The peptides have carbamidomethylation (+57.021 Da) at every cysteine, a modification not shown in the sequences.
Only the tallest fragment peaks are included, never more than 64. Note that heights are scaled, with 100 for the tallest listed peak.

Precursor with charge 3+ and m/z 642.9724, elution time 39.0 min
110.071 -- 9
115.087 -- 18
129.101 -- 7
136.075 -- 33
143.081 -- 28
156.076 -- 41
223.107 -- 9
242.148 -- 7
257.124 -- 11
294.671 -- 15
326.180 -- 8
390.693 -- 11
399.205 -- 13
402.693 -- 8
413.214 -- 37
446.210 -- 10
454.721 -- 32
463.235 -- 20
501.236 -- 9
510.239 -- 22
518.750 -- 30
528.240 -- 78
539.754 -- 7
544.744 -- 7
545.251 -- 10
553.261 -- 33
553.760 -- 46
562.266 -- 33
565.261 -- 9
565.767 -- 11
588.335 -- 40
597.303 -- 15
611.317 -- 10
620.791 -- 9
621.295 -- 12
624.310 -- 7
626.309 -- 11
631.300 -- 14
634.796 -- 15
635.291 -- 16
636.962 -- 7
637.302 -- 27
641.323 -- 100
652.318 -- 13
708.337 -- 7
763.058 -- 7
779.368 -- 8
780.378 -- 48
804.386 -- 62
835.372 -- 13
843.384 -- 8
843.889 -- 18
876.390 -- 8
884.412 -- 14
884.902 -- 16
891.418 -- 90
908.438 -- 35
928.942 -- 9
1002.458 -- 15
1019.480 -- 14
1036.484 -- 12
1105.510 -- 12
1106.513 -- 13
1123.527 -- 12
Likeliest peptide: AAVSHWQQQSYLDSGIH
How sure: very strong, 99%
Elemental formula: C85H123N25O27 | Precursor error: -3.4 ppm | Share of listed intensity explained: 74% | Organism: Homo sapiens | Precursor neutral mass: 1925.895 Da
Assignments:
110.07,H immonium
115.09,a_2
136.08,Y immonium
143.08,b_2
156.08,y_1
242.15,b_3
257.12,int(QQ)
326.18,y_3
390.69,b_7^2+
402.69,y_7^2+
413.21,y_4
446.21,y_8^2+
454.72,b_8^2+
501.24,y_9-18^2+
510.24,y_9^2+
518.75,b_9^2+
528.24,y_5
553.26,b_10-18^2+
562.27,b_10^2+
565.26,y_10-18^2+
565.77,y_10-18^2+ isotope
634.80,b_11-18^2+
635.29,b_11-17^2+
637.30,prec-17^3+
641.32,y_6
652.32,b_6
780.38,b_7
804.39,y_7
843.38,y_14^2+
884.41,y_15-17^2+
891.42,y_8
908.44,b_8
1002.46,y_9-17
1019.48,y_9
1036.48,b_9
1105.51,b_10-18
1106.51,b_10-18 isotope
1123.53,b_10

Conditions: The sample derives from Homo sapiens. Fragmentation technique: HCD.